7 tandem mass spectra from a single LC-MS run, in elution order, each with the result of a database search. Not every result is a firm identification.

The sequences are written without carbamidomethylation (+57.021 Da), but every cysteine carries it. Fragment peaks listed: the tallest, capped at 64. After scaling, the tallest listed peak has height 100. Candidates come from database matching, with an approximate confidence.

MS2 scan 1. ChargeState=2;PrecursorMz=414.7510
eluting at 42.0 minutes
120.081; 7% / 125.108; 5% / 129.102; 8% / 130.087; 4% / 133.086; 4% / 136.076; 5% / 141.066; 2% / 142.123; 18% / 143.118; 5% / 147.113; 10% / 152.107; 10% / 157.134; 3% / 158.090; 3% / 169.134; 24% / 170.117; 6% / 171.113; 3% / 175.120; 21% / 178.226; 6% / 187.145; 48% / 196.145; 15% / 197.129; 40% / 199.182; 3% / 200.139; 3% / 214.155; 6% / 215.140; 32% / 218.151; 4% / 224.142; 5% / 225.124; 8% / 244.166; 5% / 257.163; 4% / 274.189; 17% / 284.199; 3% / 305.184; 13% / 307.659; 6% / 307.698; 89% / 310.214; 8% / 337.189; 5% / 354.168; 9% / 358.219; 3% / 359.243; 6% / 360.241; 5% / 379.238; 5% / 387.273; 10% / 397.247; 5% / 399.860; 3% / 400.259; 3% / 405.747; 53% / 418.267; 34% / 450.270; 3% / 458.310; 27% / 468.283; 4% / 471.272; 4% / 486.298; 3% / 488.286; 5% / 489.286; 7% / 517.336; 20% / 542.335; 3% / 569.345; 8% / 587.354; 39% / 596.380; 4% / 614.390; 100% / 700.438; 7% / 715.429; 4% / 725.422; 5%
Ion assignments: y1-NH3+ = 158.09, y1+ = 175.12, a2+ = 214.16, b2-H2O+ = 224.14, b2-NH3+ = 225.12, y2-NH3+ = 257.16, y2+ = 274.19, internal AIV = 284.20, b3-NH3+ = 354.17, y3+ = 387.27, precursor-H2O++ = 405.75, y4+ = 458.31, y5-H2O+ = 569.35, y5+ = 587.35, y6+ = 700.44
Leading candidate: QLEAIVR [98%]
Calculated mass: 827.4865 Da
Bond coverage: 6 of 6
Neutral mass: 827.487 Da
Looks chimeric with: LTPVLSAK (2+), giving y1+ = 147.11, b2+ = 215.14, y2+ = 218.15, y3+ = 305.18, y4+ = 418.27, y5+ = 517.34, y6+ = 614.39

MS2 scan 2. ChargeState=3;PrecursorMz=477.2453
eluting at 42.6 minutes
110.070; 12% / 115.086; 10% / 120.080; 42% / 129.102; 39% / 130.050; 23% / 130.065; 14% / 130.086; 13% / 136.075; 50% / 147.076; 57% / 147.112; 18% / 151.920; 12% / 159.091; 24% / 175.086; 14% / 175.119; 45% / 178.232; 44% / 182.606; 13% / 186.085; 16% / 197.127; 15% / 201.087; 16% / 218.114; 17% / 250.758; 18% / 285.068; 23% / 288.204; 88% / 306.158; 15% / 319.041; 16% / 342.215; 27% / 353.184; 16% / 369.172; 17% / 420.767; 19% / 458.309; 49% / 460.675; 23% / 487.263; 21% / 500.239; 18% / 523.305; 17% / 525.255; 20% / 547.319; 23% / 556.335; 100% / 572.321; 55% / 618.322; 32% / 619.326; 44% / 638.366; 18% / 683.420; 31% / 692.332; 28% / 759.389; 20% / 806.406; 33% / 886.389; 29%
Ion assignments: none
Leading candidate: none found
Neutral mass: 1428.714 Da

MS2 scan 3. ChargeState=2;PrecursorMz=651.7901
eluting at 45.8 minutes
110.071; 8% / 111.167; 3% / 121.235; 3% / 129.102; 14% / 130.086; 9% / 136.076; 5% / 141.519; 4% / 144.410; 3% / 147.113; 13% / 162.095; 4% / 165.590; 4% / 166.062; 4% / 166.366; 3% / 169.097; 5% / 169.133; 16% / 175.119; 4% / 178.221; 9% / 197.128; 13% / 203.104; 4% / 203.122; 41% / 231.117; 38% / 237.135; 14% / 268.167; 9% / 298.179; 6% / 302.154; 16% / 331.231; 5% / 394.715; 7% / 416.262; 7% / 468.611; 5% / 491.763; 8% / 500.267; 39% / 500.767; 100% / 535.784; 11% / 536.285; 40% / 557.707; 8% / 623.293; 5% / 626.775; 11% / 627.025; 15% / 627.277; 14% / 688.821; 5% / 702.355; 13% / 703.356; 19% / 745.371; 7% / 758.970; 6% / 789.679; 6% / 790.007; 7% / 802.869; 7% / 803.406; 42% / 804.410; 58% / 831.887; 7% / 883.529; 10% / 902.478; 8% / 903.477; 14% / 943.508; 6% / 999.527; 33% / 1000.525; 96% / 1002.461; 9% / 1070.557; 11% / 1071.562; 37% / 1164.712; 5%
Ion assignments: none
Leading candidate: no confident match
Neutral mass: 1301.566 Da

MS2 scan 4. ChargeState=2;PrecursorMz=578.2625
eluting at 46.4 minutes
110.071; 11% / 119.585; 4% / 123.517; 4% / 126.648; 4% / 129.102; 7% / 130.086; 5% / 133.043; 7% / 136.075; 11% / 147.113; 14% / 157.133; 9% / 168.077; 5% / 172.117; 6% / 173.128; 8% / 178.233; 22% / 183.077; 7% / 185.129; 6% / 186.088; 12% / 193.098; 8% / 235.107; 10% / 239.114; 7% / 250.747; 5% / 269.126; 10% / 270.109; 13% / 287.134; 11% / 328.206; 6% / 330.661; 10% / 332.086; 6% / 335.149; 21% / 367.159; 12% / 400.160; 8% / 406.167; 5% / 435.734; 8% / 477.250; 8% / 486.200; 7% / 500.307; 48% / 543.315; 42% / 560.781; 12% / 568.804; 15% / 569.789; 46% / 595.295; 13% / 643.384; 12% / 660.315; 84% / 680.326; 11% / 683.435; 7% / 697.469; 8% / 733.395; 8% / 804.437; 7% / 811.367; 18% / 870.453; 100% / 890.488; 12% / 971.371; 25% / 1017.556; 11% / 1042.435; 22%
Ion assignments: y1-H2O+ = 129.10, y1-NH3+ = 130.09, C(cam) immonium = 133.04, y1+ = 147.11, a2+ = 157.13, b2+ = 185.13, y7++ = 486.20, y5+ = 680.33, y6+ = 811.37, y8+ = 1042.44
Leading candidate: LACMEEFQK [85%]
Calculated mass: 1154.5100 Da
Bond coverage: 5 of 8
Neutral mass: 1154.510 Da

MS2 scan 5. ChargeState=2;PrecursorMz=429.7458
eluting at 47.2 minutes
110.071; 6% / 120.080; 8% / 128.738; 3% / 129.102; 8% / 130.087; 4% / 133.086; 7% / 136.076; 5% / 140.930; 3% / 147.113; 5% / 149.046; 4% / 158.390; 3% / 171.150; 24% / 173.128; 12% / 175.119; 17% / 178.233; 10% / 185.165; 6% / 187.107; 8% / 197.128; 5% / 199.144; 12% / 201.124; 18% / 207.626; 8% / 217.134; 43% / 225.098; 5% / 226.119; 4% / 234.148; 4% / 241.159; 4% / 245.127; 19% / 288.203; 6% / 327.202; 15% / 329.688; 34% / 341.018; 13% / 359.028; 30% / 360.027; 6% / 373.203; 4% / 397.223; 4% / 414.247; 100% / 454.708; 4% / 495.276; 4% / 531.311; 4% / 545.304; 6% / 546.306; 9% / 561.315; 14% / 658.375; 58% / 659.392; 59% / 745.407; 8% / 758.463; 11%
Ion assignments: F immonium = 120.08, a2+ = 173.13, y1+ = 175.12, b2+ = 201.12, y4++ = 207.63, internal PF-CO = 217.13, internal PF = 245.13, y6++ = 329.69, y7++ = 373.20, y4-NH3+ = 397.22, y4+ = 414.25, y5+ = 561.32, y6+ = 658.38, y7+ = 745.41
Leading candidate: LSPFPAAR [80%]
Neutral mass: 857.477 Da

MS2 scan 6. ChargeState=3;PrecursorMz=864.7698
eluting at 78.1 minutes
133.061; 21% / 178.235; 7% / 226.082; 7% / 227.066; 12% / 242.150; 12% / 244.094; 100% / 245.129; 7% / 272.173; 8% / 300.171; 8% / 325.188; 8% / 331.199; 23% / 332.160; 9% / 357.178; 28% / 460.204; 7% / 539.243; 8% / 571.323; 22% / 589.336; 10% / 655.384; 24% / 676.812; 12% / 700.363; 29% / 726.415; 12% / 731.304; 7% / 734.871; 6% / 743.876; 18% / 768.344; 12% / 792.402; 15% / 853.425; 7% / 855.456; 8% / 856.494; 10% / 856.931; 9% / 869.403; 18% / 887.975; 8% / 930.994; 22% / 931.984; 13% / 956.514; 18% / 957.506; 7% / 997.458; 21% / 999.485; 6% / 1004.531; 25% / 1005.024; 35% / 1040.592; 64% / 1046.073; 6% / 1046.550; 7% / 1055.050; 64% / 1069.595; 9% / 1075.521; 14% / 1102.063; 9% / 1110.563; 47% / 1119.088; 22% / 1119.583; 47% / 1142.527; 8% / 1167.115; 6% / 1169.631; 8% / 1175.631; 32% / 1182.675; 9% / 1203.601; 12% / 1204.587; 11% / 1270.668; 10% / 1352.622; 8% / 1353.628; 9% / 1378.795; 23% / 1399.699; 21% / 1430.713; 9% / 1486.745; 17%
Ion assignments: none
Leading candidate: unassigned
Neutral mass: 2591.288 Da
Some peaks fit a peptide that may have been co-isolated: DQLQTFSEEHPVLLTEAPLNPSK (3+), giving b2+ = 244.09, y3+ = 331.20, b3+ = 357.18, y7+ = 726.42, y8+ = 855.46, y10+ = 1069.60, y11+ = 1182.68, y13+ = 1378.80

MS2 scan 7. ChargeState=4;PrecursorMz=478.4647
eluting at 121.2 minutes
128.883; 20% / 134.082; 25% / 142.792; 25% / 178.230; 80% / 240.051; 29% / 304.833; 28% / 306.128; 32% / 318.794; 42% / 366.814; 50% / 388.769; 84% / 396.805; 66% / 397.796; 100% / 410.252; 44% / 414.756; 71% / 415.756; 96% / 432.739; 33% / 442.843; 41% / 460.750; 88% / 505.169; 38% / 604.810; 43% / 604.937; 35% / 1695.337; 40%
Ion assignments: none
Leading candidate: unassigned
Neutral mass: 1909.830 Da

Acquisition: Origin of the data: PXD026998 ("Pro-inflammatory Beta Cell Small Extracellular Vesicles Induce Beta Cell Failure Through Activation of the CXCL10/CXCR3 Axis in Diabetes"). Taxonomy: Mus musculus. The study examines how small extracellular vesicles released by pancreatic beta cells exposed to pro-inflammatory cytokines affect beta-cell function and islet inflammation. Proteomics compared small EVs from cytokine-treated and untreated MIN6 mouse beta cells. Proteolytic enzyme: trypsin. Acquisition details: instrument Orbitrap Fusion Lumos, fragmentation HCD.